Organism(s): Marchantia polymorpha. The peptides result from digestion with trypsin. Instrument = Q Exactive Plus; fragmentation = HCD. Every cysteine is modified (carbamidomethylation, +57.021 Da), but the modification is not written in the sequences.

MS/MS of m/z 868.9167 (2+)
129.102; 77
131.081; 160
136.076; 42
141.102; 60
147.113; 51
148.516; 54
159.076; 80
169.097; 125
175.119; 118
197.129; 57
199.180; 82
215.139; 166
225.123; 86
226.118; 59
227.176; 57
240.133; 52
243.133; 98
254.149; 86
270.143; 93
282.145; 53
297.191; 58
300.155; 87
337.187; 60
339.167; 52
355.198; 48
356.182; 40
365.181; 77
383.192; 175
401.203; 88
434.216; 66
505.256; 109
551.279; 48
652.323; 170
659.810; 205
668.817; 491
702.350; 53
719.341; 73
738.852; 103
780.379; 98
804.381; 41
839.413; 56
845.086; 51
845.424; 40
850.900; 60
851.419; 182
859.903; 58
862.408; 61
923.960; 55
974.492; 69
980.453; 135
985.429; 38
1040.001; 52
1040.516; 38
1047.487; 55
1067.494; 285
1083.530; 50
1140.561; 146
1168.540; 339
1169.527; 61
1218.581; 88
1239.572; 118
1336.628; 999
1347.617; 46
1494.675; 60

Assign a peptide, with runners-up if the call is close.
ELGTPATSEAQFAQMR - 0.99

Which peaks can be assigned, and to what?
y1	175.119
y3	434.216
y4	505.256
y5	652.323
y6	780.379
y7	851.419
y8	980.453
y9	1067.494
y10	1168.540
y11	1239.572
y12	1336.628
y12^2	668.817
y13^2	719.341
b2	243.133
b3	300.155
b4	401.203
y12-H2O^2	659.810
y14-H2O^2	738.852
b2-H2O	225.123
b3-H2O	282.145
b4-H2O	383.192
b6-H2O	551.279
a2	215.139
p-H2O^2	859.903
internal GT-CO	131.081
internal PA-CO	141.102
internal GT	159.076
internal PA	169.097
internal TPA	270.143

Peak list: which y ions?
y1, y3, y4, y5, y6, y7, y8, y9, y10, y11, y12 and y13.